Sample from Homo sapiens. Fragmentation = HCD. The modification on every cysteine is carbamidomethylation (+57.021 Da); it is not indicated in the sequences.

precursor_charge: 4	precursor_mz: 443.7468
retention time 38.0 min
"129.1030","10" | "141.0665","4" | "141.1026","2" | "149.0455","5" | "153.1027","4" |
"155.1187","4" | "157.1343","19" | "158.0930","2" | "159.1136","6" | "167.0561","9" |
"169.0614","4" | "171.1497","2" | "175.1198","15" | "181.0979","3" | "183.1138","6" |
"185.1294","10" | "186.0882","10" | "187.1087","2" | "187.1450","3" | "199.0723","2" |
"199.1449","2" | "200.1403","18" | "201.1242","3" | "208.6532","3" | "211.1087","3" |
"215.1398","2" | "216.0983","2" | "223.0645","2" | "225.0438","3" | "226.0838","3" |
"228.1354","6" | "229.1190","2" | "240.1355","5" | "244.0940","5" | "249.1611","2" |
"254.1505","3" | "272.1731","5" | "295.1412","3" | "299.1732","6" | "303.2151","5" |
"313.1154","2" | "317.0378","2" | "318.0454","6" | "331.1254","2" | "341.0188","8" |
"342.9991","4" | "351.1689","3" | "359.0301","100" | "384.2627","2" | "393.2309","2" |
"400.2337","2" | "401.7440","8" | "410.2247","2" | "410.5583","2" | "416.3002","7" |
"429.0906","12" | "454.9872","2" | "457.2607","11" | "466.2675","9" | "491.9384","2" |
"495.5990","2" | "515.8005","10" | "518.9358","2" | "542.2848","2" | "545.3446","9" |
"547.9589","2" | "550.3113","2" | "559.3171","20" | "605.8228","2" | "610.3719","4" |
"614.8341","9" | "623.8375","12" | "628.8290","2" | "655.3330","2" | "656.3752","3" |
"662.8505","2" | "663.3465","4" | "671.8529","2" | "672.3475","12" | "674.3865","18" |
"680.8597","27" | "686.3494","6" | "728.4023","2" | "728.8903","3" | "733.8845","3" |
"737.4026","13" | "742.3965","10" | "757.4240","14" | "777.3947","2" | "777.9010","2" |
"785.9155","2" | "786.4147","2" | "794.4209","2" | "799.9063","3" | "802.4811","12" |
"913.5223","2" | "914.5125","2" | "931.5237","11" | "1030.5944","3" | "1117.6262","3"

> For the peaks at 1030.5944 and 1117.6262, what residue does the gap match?
Spacing 87.0318 -> serine (S), residue mass 87.0320.

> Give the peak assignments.
175.1198 -> y1 +R; 303.2151 -> y2 +K; 416.3002 -> y3 +L; 208.6532 -> y3^2; 545.3446 -> y4 +E; 674.3865 -> y5 +E; 802.4811 -> y6 +K; 401.7440 -> y6^2; 931.5237 -> y7 +E; 466.2675 -> y7^2; 1030.5944 -> y8 +V; 515.8005 -> y8^2; 1117.6262 -> y9 +S; 559.3171 -> y9^2; 623.8375 -> y10^2 +E; 680.8597 -> y11^2 +N; 737.4026 -> y12^2 +L; 491.9384 -> y12^3; 794.4209 -> y13^2 +N; 185.1294 -> b2 +LA; 299.1732 -> b3 +N; 158.0930 -> y1-17; 200.1403 -> y3-17^2; 656.3752 -> y5-18; 393.2309 -> y6-17^2; 913.5223 -> y7-18; 457.2607 -> y7-18^2; 550.3113 -> y9-18^2; 614.8341 -> y10-18^2; 671.8529 -> y11-18^2; 672.3475 -> y11-17^2; 728.4023 -> y12-18^2; 728.8903 -> y12-17^2; 785.9155 -> y13-17^2; 157.1343 -> a2; 159.1136 -> int(SV-28); 186.0882 -> int(AN); 187.1087 -> int(SV); 201.1242 -> int(VE-28); 211.1087 -> int(VE-18); 216.0983 -> int(NE-28); 226.0838 -> int(NE-18); 228.1354 -> int(NL); 229.1190 -> int(VE); 244.0940 -> int(NE); 313.1154 -> int(NES-18); 331.1254 -> int(NES); 786.4147 -> y13-17^2 iso1

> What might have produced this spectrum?
  LANLNESVEKEELKR, 0.99